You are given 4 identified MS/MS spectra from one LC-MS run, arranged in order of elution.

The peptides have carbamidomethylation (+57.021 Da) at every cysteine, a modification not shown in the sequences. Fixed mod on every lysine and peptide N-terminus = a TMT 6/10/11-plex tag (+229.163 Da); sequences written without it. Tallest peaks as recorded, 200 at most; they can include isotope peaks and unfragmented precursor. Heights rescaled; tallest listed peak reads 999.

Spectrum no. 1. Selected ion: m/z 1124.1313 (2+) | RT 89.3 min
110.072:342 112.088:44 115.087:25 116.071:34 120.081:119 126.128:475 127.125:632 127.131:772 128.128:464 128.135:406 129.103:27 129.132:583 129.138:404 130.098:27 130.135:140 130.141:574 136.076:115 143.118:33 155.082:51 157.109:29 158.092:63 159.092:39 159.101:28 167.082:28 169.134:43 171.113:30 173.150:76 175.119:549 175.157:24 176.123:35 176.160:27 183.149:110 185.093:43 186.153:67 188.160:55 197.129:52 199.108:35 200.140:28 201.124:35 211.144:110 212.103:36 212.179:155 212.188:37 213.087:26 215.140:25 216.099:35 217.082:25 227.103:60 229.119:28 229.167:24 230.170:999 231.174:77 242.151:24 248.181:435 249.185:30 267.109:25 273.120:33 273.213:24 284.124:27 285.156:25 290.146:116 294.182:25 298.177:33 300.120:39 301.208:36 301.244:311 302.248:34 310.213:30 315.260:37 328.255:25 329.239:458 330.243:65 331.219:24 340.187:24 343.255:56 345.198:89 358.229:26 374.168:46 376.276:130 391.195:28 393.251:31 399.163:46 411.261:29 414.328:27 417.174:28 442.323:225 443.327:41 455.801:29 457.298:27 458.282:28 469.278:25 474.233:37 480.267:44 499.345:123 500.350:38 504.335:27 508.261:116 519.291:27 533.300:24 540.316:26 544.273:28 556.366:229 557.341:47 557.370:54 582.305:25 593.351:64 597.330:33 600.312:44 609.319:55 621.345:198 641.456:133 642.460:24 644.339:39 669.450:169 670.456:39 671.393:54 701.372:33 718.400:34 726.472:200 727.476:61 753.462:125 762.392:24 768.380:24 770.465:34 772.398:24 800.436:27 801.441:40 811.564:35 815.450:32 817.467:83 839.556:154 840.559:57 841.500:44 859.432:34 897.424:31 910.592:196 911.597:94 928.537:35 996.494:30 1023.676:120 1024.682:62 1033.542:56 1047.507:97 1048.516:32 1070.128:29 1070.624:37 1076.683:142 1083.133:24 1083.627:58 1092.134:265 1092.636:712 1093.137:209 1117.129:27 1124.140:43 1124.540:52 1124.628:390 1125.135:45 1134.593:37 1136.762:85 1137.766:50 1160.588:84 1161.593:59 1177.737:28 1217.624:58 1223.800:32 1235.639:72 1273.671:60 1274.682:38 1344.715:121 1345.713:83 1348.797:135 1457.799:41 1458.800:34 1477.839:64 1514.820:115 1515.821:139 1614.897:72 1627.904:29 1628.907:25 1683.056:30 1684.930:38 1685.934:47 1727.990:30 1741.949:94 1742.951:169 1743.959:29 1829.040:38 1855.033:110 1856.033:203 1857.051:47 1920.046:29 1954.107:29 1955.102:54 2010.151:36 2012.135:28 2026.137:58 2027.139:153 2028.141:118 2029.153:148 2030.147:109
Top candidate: VLGGIGIAIISTSQGIM(ox)TDR, probability 0.99
Matched intensity: 60%
Backbone bonds with an ion: 14 of 19
Neutral mass: 2246.248 Da
Interpreted peaks: 112.088: imm. R-NH3, 126.128: reporter, 127.125: reporter, 127.131: reporter, 128.128: reporter, 128.135: reporter, 129.132: reporter, 129.138: reporter, 130.135: reporter, 130.141: reporter, 157.109: y1-H2O, 158.092: y1-NH3, 175.119: y1, 176.123: y1+i, 230.170: tag ion, 231.174: tag ion+i, 242.151: int GIA, 273.120: y2-NH3, 285.156: int GGIG, 290.146: y2, 301.244: a1, 302.248: a1+i, 329.239: b1, 330.243: b1+i, 374.168: y3-NH3, 391.195: y3, 414.328: a2, 442.323: b2, 443.327: b2+i, 474.233: y4-CH4SO, 499.345: b3, 500.350: b3+i, 556.366: b4, 557.370: b4+i, 641.456: a5, 642.460: a5+i, 644.339: y6-CH4SO, 669.450: b5, 670.456: b5+i, 726.472: b6, 727.476: b6+i, 772.398: y7-CH4SO, 811.564: a7, 839.556: b7, 840.559: b7+i, 859.432: y8-CH4SO, 910.592: b8, 911.597: b8+i, 1023.676: b9, 1024.682: b9+i, 1047.507: y10-CH4SO, 1048.516: y10-CH4SO+i, 1092.134: precursor-CH4SO^2, 1124.140: precursor^2, 1136.762: b10, 1137.766: b10+i, 1160.588: y11-CH4SO, 1161.593: y11-CH4SO+i, 1223.800: b11, 1273.671: y12-CH4SO, 1274.682: y12-CH4SO+i, 1344.715: y13-CH4SO, 1345.713: y13-CH4SO+i, 1457.799: y14-CH4SO, 1458.800: y14-CH4SO+i, 1514.820: y15-CH4SO, 1515.821: y15-CH4SO+i, 1627.904: y16-CH4SO, 1628.907: y16-CH4SO+i, 1684.930: y17-CH4SO, 1685.934: y17-CH4SO+i, 1741.949: y18-CH4SO, 1742.951: y18-CH4SO+i, 1743.959: y18-CH4SO+2i, 1855.033: y19-CH4SO, 1856.033: y19-CH4SO+i, 1857.051: y19-CH4SO+2i

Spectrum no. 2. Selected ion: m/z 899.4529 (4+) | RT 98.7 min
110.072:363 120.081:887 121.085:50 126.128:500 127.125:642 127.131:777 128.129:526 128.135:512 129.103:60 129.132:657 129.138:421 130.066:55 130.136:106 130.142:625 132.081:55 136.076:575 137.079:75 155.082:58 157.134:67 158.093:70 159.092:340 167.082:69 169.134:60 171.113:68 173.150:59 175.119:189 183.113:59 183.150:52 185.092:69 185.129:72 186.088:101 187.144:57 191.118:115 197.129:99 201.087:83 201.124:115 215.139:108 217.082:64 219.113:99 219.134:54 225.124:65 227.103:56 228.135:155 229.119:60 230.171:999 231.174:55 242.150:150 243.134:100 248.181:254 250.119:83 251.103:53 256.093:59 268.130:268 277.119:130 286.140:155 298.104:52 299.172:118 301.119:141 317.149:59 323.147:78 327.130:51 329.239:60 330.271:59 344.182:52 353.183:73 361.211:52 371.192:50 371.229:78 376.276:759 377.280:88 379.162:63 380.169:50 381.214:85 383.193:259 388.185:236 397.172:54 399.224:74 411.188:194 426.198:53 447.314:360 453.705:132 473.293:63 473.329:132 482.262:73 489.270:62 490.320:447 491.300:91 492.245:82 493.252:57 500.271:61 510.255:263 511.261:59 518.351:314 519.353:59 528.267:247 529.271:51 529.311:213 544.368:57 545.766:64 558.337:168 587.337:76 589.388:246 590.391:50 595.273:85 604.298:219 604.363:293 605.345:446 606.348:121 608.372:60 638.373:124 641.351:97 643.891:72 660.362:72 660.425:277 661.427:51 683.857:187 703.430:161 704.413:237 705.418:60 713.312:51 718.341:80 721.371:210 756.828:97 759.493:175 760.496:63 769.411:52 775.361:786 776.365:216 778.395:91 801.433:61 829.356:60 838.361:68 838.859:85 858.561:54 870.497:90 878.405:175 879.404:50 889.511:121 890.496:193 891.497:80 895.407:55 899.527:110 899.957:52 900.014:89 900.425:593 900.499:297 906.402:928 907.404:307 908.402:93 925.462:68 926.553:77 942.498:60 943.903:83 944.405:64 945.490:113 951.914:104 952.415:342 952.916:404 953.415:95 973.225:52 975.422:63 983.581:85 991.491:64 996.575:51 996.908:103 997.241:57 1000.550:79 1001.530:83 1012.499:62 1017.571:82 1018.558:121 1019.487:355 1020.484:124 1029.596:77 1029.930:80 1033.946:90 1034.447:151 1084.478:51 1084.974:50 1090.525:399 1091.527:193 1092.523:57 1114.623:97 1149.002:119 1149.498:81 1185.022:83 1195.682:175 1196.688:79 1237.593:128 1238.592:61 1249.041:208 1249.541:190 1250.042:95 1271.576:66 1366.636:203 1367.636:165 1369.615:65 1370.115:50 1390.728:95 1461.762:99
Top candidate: MGADNGMLAFEPSTIEIQAGDTVQWVNNK, probability 0.99
Matched intensity: 47%
Backbone bonds with an ion: 16 of 28
Neutral mass: 3593.782 Da
Interpreted peaks: 120.081: imm. F, 121.085: imm. F+i, 126.128: reporter, 127.125: reporter, 127.131: reporter, 128.129: reporter, 128.135: reporter, 129.132: reporter, 129.138: reporter, 130.136: reporter, 130.142: reporter, 159.092: imm. W, 230.171: tag ion, 231.174: tag ion+i, 268.130: int PST-H2O, 286.140: int PST, 344.182: int TIE, 353.183: int EIQ-H2O, 361.211: b1, 371.192: int EIQ, 376.276: y1, 377.280: y1+i, 399.224: int PSTI, 473.293: y2-NH3, 489.270: b3, 490.320: y2, 528.267: int PSTIE, 529.271: int PSTIE+i, 587.337: y3-NH3, 604.298: b4, 604.363: y3, 641.351: int PSTIEI, 703.430: y4, 718.341: b5, 775.361: b6, 776.365: b6+i, 878.405: a7, 879.404: a7+i, 889.511: y5, 906.402: b7, 907.404: b7+i, 908.402: b7+2i, 991.491: a8, 1000.550: y6-NH3, 1017.571: y6, 1019.487: b8, 1020.484: b8+i, 1090.525: b9, 1091.527: b9+i, 1092.523: b9+2i, 1237.593: b10, 1238.592: b10+i, 1366.636: b11, 1367.636: b11+i

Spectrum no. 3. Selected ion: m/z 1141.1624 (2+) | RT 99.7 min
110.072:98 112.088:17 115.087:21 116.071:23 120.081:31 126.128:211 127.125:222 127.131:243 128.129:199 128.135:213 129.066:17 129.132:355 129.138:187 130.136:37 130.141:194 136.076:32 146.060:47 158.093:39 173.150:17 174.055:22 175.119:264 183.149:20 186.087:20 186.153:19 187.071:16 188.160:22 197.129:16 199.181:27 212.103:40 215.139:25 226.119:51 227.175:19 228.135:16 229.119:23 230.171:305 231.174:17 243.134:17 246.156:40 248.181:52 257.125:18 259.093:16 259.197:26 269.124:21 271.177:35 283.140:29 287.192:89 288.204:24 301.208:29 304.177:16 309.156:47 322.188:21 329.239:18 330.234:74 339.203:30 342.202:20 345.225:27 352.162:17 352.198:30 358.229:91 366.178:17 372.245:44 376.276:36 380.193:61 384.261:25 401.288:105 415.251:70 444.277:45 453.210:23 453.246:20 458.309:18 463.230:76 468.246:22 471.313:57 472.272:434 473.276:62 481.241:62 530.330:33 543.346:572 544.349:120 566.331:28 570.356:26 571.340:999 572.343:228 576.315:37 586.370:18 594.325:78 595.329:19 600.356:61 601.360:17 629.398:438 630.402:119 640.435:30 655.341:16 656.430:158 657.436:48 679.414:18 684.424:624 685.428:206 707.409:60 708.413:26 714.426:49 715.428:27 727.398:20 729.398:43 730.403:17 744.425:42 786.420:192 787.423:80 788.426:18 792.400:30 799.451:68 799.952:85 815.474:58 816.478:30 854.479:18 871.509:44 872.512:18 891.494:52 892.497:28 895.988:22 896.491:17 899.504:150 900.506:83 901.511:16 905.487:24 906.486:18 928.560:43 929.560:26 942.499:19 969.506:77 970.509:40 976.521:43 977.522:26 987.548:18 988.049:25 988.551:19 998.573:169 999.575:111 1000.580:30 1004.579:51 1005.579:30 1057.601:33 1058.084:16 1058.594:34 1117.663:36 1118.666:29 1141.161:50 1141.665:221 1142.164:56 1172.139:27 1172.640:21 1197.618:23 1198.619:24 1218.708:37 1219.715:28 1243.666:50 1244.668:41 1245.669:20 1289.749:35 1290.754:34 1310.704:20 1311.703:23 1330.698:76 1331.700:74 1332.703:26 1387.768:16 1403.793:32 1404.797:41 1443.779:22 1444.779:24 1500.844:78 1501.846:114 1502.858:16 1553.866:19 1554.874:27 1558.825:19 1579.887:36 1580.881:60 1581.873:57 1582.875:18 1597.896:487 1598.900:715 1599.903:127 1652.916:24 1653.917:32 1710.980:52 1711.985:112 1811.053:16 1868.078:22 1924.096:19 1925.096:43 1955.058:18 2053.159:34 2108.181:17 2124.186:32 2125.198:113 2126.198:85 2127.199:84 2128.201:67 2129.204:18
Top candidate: GAGGVIPPNATLIFDVELIR, probability 0.99
Matched intensity: 70%
Backbone bonds with an ion: 19 of 19
Neutral mass: 2280.310 Da
Interpreted peaks: 112.088: imm. R-NH3, 120.081: imm. F, 126.128: reporter, 127.125: reporter, 127.131: reporter, 128.129: reporter, 128.135: reporter, 129.066: int AG, 129.132: reporter, 129.138: reporter, 130.136: reporter, 130.141: reporter, 158.093: y1-NH3, 175.119: y1, 186.087: int NA, 197.129: int TL-H2O, 199.181: int LI-CO, 212.103: int PN, 215.139: int TL, 227.175: int LI, 229.119: int VE, 230.171: tag ion, 231.174: tag ion+i, 243.134: int EL, 259.197: a1, 271.177: y2-NH3, 283.140: int PNA, 287.192: b1, 288.204: y2, 309.156: int PPN, 330.234: a2, 342.202: int VEL, 358.229: b2, 380.193: int PPNA, 384.261: y3-NH3, 401.288: y3, 415.251: b3, 444.277: a4, 472.272: b4, 473.276: b4+i, 481.241: int PPNAT, 530.330: y4, 543.346: a5, 544.349: a5+i, 571.340: b5, 572.343: b5+i, 594.325: int PPNATL, 595.329: int PPNATL+i, 629.398: y5, 630.402: y5+i, 656.430: a6, 657.436: a6+i, 684.424: b6, 685.428: b6+i, 727.398: y6-NH3, 744.425: y6, 799.451: y14^2, 799.952: y14^2+i, 891.494: y7, 892.497: y7+i, 987.548: y8-NH3, 988.551: y8-NH3+i, 1004.579: y8, 1005.579: y8+i, 1117.663: y9, 1118.666: y9+i, 1141.161: precursor^2, 1218.708: y10, 1219.715: y10+i, 1289.749: y11, 1290.754: y11+i, 1403.793: y12, 1404.797: y12+i, 1500.844: y13, 1501.846: y13+i, 1502.858: y13+2i, 1579.887: y14-H2O, 1580.881: y14-NH3, 1581.873: y14-NH3+i, 1582.875: y14-NH3+2i, 1597.896: y14, 1598.900: y14+i, 1599.903: y14+2i, 1652.916: b15, 1653.917: b15+i, 1710.980: y15, 1924.096: y18, 1925.096: y18+i

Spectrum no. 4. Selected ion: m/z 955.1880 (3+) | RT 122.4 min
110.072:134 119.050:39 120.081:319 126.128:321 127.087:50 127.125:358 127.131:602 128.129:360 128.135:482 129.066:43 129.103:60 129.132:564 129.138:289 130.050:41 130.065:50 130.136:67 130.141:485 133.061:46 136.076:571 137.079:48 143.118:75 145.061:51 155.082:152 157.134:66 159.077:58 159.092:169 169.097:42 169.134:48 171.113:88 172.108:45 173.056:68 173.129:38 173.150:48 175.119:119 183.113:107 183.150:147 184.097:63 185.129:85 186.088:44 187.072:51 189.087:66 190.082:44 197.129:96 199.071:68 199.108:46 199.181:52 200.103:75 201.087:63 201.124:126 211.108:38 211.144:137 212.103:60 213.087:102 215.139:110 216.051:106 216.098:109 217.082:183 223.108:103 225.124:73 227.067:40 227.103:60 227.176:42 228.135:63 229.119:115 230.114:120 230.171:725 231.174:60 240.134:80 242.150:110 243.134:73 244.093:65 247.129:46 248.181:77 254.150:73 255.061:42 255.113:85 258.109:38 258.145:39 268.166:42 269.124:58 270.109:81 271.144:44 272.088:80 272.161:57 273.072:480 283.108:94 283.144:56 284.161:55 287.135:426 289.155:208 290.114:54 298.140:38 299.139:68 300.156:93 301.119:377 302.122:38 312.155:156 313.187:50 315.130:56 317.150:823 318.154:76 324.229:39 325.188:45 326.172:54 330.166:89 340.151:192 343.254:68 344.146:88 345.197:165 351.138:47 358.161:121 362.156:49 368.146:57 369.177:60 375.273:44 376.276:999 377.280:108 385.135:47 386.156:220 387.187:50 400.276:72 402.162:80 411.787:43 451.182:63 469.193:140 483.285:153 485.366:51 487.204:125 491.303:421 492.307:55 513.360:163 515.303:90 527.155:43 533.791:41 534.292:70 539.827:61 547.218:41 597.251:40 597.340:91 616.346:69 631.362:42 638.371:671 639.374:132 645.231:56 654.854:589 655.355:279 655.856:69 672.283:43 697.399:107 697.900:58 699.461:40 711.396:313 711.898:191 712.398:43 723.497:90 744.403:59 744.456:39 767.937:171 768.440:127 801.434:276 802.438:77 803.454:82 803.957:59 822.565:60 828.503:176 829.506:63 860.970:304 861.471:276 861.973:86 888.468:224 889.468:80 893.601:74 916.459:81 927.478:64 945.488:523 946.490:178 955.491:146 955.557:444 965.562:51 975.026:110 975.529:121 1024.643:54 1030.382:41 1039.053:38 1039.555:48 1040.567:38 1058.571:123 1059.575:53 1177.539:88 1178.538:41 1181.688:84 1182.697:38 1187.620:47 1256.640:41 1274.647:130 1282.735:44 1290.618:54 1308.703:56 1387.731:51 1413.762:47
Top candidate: LSVGLEHLDDILADLDQALQASQVA, probability 0.90
Matched intensity: 32%
Backbone bonds with an ion: 14 of 24
Neutral mass: 2862.542 Da
Interpreted peaks: 110.072: imm. H, 126.128: reporter, 127.125: reporter, 127.131: reporter, 128.129: reporter, 128.135: reporter, 129.132: reporter, 129.138: reporter, 130.136: reporter, 130.141: reporter, 171.113: y2-H2O, 230.171: tag ion, 231.174: tag ion+i, 300.156: y3-NH3, 343.254: b1, 387.187: y4-NH3, 483.285: b7^2, 539.827: b8^2, 597.340: b9^2, 654.854: b10^2, 655.355: b10^2+i, 655.856: b10^2+2i, 699.461: b5, 711.396: b11^2, 711.898: b11^2+i, 712.398: b11^2+2i, 767.937: b12^2, 768.440: b12^2+i, 803.454: b13^2, 803.957: b13^2+i, 828.503: b6, 829.506: b6+i, 860.970: b14^2, 861.471: b14^2+i, 861.973: b14^2+2i, 965.562: b7, 975.026: b16^2, 975.529: b16^2+i, 1039.053: b17^2, 1039.555: b17^2+i, 1308.703: b10, 1387.731: b24^2

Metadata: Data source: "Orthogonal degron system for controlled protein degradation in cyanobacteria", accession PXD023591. The sample was obtained from Synechococcus elongatus PCC 7942 = FACHB-805. Recorded for this sample: strain: PCC 7942; method: TMT labelling, nanoLC-MS/MS Q Exactive HF-X, HCD DDA; mixed conditions: uninduced, 2 h induced, 4 h induced degron system (3 replicates each). Proteolysis was carried out with trypsin.